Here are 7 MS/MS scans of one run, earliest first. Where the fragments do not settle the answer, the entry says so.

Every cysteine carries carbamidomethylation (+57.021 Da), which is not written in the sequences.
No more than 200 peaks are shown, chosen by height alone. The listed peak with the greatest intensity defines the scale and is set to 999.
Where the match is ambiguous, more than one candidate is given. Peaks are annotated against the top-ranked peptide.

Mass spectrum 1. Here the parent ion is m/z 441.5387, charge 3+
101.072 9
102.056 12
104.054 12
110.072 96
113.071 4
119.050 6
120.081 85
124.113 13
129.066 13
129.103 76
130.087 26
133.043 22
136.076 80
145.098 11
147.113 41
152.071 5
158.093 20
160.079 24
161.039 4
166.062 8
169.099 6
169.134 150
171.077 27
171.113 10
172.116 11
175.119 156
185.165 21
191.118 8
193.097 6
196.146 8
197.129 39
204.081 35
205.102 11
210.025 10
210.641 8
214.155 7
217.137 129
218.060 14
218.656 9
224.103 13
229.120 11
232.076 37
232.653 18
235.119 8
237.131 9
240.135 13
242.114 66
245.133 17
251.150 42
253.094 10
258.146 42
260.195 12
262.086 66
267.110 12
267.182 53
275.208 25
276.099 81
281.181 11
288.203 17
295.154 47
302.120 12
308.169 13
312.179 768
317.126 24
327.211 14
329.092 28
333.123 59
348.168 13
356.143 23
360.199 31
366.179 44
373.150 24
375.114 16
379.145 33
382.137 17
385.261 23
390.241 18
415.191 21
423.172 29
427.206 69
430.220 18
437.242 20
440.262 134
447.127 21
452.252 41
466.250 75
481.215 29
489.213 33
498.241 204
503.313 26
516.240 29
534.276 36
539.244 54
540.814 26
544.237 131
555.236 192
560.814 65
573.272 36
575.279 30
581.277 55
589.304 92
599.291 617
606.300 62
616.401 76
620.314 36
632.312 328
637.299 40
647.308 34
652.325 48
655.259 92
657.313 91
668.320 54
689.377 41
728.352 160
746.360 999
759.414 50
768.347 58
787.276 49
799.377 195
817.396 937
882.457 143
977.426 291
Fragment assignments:
* 175.12 = y1
* 312.18 = y2
* 427.21 = y3
* 498.24 = y4
* 599.29 = y5
* 746.36 = y6
* 817.40 = y7
* 977.43 = y8
* 489.21 = y8++
* 245.13 = b2
* 158.09 = y1-NH3
* 295.15 = y2-NH3
* 205.10 = y3-H2O++
* 481.22 = y4-NH3
* 581.28 = y5-H2O
* 728.35 = y6-H2O
* 217.14 = a2
* 204.08 = internal CA-CO
* 232.08 = internal CA
* 253.09 = internal DH
* 262.09 = internal TC
* 333.12 = internal TCA
* 379.15 = internal CAF
* 104.05 = imm(M)
* 110.07 = imm(H)
* 120.08 = imm(F)
* 133.04 = imm(C(cam))
Shortlist: {"IMTCAFTADHR": "very strong"}
Another precursor seems to contribute: LNSHMNALHLGSQANR (4+, m/z 441.48): y3 360.20, y6 632.31, b7 768.35, y8 882.46

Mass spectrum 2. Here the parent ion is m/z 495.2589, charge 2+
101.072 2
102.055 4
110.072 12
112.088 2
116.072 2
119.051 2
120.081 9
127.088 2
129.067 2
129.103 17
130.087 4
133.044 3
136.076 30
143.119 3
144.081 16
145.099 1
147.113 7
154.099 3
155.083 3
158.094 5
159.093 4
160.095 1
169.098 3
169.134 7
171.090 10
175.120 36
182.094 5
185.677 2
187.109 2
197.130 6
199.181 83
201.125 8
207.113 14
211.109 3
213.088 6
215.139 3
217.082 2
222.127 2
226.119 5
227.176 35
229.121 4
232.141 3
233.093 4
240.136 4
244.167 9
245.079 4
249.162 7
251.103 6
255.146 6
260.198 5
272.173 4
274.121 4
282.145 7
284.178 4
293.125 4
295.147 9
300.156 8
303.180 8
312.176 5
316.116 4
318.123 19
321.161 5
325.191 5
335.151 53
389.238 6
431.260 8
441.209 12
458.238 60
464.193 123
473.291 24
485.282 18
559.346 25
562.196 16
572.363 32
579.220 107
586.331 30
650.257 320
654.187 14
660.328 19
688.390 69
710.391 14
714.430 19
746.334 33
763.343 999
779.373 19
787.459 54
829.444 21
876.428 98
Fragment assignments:
* 175.12 = y1
* 335.15 = y2
* 464.19 = y3
* 579.22 = y4
* 650.26 = y5
* 763.34 = y6
* 876.43 = y7
* 227.18 = b2
* 158.09 = y1-NH3
* 318.12 = y2-NH3
* 562.20 = y4-NH3
* 199.18 = a2
* 217.08 = internal DE-CO
* 245.08 = internal DE
* 300.16 = internal LAD
* 316.12 = internal ADE
* 102.06 = imm(E)
* 112.09 = imm(R-NH3)
* 133.04 = imm(C(cam))
Shortlist: {"LILADECR": "very strong"}

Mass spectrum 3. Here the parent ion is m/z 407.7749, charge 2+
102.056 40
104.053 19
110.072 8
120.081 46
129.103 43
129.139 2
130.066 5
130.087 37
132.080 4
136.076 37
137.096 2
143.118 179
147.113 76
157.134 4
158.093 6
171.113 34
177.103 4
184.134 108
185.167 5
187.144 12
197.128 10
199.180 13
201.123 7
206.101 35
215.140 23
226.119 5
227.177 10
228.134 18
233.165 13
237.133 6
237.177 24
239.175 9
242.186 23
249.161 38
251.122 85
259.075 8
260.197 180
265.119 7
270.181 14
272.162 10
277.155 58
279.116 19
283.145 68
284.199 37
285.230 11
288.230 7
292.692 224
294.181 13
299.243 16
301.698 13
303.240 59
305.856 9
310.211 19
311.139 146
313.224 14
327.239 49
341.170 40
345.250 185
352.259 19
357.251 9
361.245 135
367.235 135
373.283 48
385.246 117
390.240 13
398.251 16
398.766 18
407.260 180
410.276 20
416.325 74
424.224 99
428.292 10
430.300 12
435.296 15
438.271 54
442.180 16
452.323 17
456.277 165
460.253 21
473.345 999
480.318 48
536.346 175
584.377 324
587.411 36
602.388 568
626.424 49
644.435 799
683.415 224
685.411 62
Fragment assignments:
* 147.11 = y1
* 260.20 = y2
* 361.25 = y3
* 587.41 = y5
* 644.44 = y6
* 171.11 = b2
* 228.13 = b3
* 129.10 = y1-H2O
* 130.09 = y1-NH3
* 242.19 = y2-H2O
* 626.42 = y6-H2O
* 143.12 = a2
* 398.77 = prec-H2O++
* 284.20 = internal LGI
* 385.25 = internal GILT
Shortlist: {"GLGILTLK": "strong"}

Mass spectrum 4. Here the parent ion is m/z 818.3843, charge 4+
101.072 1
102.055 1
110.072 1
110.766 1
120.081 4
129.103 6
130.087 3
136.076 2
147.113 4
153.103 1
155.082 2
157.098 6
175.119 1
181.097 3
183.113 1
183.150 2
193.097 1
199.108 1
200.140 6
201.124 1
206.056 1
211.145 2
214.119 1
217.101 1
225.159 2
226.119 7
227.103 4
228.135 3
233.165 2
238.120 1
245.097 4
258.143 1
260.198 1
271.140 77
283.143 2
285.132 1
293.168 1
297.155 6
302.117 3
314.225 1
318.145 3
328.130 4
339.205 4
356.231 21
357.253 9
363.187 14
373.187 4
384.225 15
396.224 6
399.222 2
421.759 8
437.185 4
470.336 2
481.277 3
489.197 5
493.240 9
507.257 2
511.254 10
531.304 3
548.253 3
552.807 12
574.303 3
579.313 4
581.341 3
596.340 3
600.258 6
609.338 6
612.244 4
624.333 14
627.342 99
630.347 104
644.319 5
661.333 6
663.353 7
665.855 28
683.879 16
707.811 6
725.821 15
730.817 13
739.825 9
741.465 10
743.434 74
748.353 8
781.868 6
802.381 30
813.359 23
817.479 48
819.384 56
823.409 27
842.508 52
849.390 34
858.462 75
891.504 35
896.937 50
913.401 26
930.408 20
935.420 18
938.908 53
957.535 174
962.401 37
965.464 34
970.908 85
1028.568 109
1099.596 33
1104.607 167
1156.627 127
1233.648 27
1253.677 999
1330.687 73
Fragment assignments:
* 147.11 = y1
* 260.20 = y2
* 357.25 = y3
* 470.34 = y4
* 741.47 = y6
* 842.51 = y7
* 421.76 = y7++
* 957.54 = y8
* 1104.61 = y9
* 552.81 = y9++
* 1233.65 = y10
* 1330.69 = y11
* 665.86 = y11++
* 823.41 = y14++
* 896.94 = y15++
* 965.46 = y16++
* 849.39 = y21+++
* 245.10 = b2
* 302.12 = b3
* 612.24 = b5
* 739.83 = b12++
* 813.36 = b13++
* 970.91 = b16++
* 129.10 = y1-H2O
* 130.09 = y1-NH3
* 181.10 = b2-CH4SO
* 238.12 = b3-CH4SO
* 548.25 = b5-CH4SO
* 661.33 = b6-CH4SO
* 730.82 = b12-H2O++
* 962.40 = b16-NH3++
* 217.10 = a2
* 802.38 = prec-CH4SO++++
* 318.15 = internal PGY
* 489.20 = internal PEFD
* 102.06 = imm(E)
* 110.07 = imm(H)
* 120.08 = imm(F)
* 136.08 = imm(Y)
Shortlist: {"M(+15.99)PGYFIKDDEEHFSNNPEFDTDRIPIK": "strong"}
Another precursor seems to contribute: GVNLPGAAVDLPAVSEK (2+, m/z 818.95): b2 157.10, b3 271.14, y3 363.19, b4 384.23, b5 481.28, b7 609.34, y6 630.35, y7 743.43, y10 1028.57, y11 1099.60, y12 1156.63, y13 1253.68

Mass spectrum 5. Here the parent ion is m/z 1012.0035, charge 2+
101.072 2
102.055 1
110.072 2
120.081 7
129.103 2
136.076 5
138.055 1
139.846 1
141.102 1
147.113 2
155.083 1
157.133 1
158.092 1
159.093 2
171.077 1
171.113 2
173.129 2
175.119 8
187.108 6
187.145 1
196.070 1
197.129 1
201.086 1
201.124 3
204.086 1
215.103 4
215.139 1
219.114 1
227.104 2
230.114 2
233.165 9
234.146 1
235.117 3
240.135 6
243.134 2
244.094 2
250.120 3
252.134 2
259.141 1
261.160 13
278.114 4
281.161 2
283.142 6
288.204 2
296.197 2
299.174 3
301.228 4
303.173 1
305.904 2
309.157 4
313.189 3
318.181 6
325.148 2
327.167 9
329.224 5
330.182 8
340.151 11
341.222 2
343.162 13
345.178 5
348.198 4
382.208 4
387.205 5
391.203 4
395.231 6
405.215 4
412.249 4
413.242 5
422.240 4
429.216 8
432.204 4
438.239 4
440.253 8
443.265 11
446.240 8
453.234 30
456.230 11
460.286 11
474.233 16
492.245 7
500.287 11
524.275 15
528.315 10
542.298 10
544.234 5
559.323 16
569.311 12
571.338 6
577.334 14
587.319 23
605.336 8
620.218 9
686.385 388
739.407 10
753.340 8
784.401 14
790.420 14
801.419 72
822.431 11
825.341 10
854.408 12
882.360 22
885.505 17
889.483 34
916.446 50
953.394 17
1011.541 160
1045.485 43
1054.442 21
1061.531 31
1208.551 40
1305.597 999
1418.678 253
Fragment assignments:
* 175.12 = y1
* 460.29 = y4
* 686.39 = y6
* 801.42 = y7
* 916.45 = y8
* 1045.49 = y9
* 1208.55 = y10
* 1305.60 = y11
* 1418.68 = y12
* 261.16 = b2
* 318.18 = b3
* 405.22 = b4
* 492.25 = b5
* 605.34 = b6
* 158.09 = y1-NH3
* 259.14 = y2-NH3
* 330.18 = y3-NH3
* 443.27 = y4-NH3
* 387.21 = b4-H2O
* 474.23 = b5-H2O
* 587.32 = b6-H2O
* 233.17 = a2
* 577.33 = a6
* 171.11 = internal LG
* 173.13 = internal SI-CO
* 201.12 = internal SI
* 215.14 = internal EL-CO
* 227.10 = internal PE
* 243.13 = internal EL
* 345.18 = internal LGSS
* 620.22 = internal PYEDD
* 102.06 = imm(E)
* 120.08 = imm(F)
* 136.08 = imm(Y)
Shortlist: {"FLGSSILPYEDDPELATR": "very strong"}

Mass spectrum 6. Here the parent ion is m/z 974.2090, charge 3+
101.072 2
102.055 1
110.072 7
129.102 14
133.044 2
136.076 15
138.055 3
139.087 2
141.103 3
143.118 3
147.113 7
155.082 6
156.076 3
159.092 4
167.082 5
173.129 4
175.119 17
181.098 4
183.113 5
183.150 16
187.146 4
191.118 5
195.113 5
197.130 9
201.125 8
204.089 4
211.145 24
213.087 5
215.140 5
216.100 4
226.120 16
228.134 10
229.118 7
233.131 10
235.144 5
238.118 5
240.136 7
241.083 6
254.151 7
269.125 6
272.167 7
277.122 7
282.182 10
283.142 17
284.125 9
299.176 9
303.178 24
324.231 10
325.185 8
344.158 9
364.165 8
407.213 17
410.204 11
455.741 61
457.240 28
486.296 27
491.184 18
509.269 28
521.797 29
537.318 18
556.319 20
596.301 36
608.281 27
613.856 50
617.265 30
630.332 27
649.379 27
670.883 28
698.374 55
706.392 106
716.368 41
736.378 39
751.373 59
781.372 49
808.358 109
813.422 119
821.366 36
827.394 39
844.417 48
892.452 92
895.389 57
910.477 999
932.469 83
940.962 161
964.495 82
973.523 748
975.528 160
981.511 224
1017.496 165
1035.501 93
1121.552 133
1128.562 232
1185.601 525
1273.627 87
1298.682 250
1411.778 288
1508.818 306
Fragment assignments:
* 175.12 = y1
* 910.48 = y17++
* 324.23 = b3
* 1411.78 = b14
* 736.38 = y7-H2O
* 282.18 = internal APL
* 410.20 = internal PPSQ
* 101.07 = imm(Q)
* 110.07 = imm(H)
Shortlist: {"LLPPSQSAPLPPNVLVTPFTPHSGQGLR": "weak", "ALACVQLGLQLLPEGPAADEVFALLRR": "very weak"}
Another sequence also explains some of the peaks.

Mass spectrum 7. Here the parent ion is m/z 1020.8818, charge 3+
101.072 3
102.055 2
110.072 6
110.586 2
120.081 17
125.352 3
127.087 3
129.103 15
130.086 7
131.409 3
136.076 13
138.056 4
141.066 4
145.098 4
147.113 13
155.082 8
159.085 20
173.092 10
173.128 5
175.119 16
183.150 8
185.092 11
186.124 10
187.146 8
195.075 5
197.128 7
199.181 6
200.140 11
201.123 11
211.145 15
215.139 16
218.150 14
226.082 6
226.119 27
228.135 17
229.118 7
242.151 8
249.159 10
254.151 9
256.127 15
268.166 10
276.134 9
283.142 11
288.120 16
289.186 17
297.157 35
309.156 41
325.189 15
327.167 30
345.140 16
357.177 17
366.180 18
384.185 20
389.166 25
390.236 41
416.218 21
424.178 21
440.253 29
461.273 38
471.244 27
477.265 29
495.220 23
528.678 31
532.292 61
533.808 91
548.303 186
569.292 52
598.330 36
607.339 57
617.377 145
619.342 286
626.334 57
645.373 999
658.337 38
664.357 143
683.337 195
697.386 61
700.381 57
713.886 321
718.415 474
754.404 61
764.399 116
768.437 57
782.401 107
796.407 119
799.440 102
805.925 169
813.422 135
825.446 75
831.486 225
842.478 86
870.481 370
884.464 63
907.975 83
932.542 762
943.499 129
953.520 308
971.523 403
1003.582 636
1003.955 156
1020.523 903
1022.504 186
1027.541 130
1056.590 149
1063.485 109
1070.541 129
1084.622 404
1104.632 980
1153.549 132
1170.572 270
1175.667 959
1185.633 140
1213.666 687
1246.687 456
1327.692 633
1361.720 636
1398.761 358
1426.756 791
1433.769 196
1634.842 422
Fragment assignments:
* 147.11 = y1
* 218.15 = y2
* 289.19 = y3
* 145.10 = y3++
* 390.24 = y4
* 461.27 = y5
* 548.30 = y6
* 619.34 = y7
* 718.42 = y8
* 831.49 = y9
* 932.54 = y10
* 1003.58 = y11
* 1104.63 = y12
* 1175.67 = y13
* 1246.69 = y14
* 1361.72 = y15
* 1634.84 = y18
* 532.29 = b4
* 645.37 = b5
* 799.44 = b7
* 870.48 = b8
* 971.52 = b9
* 1084.62 = b10
* 1213.67 = b11
* 607.34 = b11++
* 1327.69 = b12
* 664.36 = b12++
* 1426.76 = b13
* 713.89 = b13++
* 764.40 = b14++
* 907.98 = b17++
* 943.50 = b18++
* 129.10 = y1-H2O
* 130.09 = y1-NH3
* 200.14 = y2-H2O
* 201.12 = y2-NH3
* 127.09 = b2-NH3++
* 953.52 = b9-H2O
* 477.27 = b9-H2O++
* 533.81 = b10-H2O++
* 598.33 = b11-H2O++
* 805.93 = b15-H2O++
* 617.38 = a5
* 155.08 = internal PG
* 173.09 = internal AT
* 183.15 = internal LP-CO
* 187.15 = internal TL-CO
* 197.13 = internal TL-H2O
* 211.15 = internal LP
* 215.14 = internal TL
* 226.12 = internal PGA
* 268.17 = internal LPG
* 288.12 = internal TAD
* 327.17 = internal PGAT
* 357.18 = internal LEN
* 389.17 = internal TTAD
* 416.22 = internal NVTT
* 440.25 = internal PGATL
* 569.29 = internal PGATLE
* 102.06 = imm(E)
* 120.08 = imm(F)
Shortlist: {"IRDFLPGATLENVTTADAATATLVASATAAK": "very strong"}

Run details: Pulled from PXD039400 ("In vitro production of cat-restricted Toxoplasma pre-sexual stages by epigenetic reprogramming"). Species in the dataset: Homo sapiens and Toxoplasma gondii RH. Experimental condition: strain: RH AP2XII-1 mAID / AP2XI-2 mAID; material: infected human foreskin fibroblast cells; genotype: AP2XII-1 and AP2XI-2 conditional double knockdown (auxin-inducible degron); treatment: indole-3-acetic acid (AP2 depletion); time: 48 h; medium: DMEM with 10% fetal bovine serum. The enzyme used for digestion was trypsin. The peptides were measured on Q Exactive HF.